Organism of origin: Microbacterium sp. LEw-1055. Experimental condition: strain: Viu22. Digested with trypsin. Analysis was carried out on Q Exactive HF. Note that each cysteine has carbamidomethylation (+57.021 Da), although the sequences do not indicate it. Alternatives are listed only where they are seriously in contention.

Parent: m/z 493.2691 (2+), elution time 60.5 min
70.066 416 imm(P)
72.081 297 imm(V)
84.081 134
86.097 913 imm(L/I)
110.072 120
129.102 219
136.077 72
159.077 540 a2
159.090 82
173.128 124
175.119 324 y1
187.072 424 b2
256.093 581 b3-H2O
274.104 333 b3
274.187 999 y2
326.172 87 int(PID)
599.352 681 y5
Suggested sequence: DASLPIDVR
Certainty: 0.99
Modifications: none | Elemental formula: C42H72N12O15 | Precursor error: -0.4 ppm | Explained intensity: 88% | Order not fixed by the main ion series: D1-A2, P5-D7